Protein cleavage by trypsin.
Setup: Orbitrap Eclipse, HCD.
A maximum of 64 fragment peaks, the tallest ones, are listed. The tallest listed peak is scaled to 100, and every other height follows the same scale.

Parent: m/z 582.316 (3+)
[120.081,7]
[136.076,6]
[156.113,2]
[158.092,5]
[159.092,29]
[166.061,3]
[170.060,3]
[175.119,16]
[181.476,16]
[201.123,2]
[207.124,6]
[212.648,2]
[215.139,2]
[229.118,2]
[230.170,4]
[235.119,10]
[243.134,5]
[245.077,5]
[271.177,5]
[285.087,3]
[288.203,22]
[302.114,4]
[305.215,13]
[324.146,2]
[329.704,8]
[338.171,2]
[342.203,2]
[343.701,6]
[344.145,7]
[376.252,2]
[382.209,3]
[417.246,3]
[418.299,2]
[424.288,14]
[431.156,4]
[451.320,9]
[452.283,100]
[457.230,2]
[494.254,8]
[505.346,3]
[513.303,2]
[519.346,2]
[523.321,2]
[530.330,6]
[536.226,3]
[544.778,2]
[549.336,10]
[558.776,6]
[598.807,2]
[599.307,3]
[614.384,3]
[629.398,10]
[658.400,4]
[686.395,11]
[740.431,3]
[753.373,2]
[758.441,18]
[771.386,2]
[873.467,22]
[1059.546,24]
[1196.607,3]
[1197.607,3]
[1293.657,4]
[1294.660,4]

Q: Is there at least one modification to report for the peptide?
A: Yes, it has a TMTpro tag on the N-terminus.

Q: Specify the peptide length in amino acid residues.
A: It contains 11 residues.

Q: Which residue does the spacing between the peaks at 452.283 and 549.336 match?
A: The spacing of 97.053 matches proline (P), whose residue mass is 97.053.

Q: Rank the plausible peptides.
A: [TMTpro]-FPHWDEVLELR
Chance of being right: 0.99
Could also be: none close

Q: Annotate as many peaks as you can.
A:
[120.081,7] immonium F
[136.076,6] ?
[156.113,2] ?
[158.092,5] y1-NH3
[159.092,29] immonium W
[166.061,3] ?
[170.060,3] ?
[175.119,16] y1
[181.476,16] ?
[201.123,2] internal EV-CO
[207.124,6] internal PH-CO
[212.648,2] ?
[215.139,2] internal LE-CO
[229.118,2] internal EV
[230.170,4] ?
[235.119,10] internal PH
[243.134,5] internal LE
[245.077,5] internal DE
[271.177,5] y2-NH3
[285.087,3] ?
[288.203,22] y2
[302.114,4] internal WD
[305.215,13] whole tag
[324.146,2] internal HW
[329.704,8] ?
[338.171,2] ?
[342.203,2] internal EVL
[343.701,6] b3++
[344.145,7] internal DEV
[376.252,2] ?
[382.209,3] ?
[417.246,3] y3
[418.299,2] ?
[424.288,14] a1
[431.156,4] internal WDE
[451.320,9] ?
[452.283,100] b1
[457.230,2] internal DEVL
[494.254,8] b5++
[505.346,3] ?
[513.303,2] y4-NH3
[519.346,2] ?
[523.321,2] ?
[530.330,6] y4
[536.226,3] internal PHWD
[544.778,2] ?
[549.336,10] b2
[558.776,6] b6++
[598.807,2] y9++
[599.307,3] b7-H2O++
[614.384,3] ?
[629.398,10] y5
[658.400,4] a3
[686.395,11] b3
[740.431,3] y6-H2O
[753.373,2] ?
[758.441,18] y6
[771.386,2] ?
[873.467,22] y7
[1059.546,24] y8
[1196.607,3] y9
[1197.607,3] b7-H2O
[1293.657,4] y10
[1294.660,4] y10 isotope

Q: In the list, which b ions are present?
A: b1, b2, b3, b5 and b6.

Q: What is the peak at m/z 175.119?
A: The peak at m/z 175.119 is assigned to y1, which represents the last residue (R), charge 1+.